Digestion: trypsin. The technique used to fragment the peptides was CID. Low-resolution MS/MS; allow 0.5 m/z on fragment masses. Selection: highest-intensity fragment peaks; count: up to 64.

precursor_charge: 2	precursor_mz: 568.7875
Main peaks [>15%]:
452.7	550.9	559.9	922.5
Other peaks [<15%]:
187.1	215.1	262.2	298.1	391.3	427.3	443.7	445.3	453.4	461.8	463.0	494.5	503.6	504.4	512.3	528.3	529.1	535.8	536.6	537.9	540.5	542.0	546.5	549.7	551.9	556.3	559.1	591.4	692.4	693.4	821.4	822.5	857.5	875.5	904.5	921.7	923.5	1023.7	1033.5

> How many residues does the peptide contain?
Number of residues: 10.

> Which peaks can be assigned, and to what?
391.3 = y_3+ | 504.4 = y_4+ | 591.4 = y_5+ | 692.4 = y_6+ | 821.4 = y_7+ | 922.5 = y_8+ | 461.8 = y_8++ | 1023.7 = y_9+ | 215.1 = b_2+ | 546.5 = b_5+ | 875.5 = b_8+ | 904.5 = y_8-H2O+ | 452.7 = y_8-H2O++ | 559.9 = parent-H2O++ | 693.4 = y_6+ isotope | 822.5 = y_7+ isotope | 923.5 = y_8+ isotope

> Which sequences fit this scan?
- LTTETSLEDK [99%]

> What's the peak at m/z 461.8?
m/z 461.8 is due to y_8++, that is, the last 8 residues (TETSLEDK), charge 2+.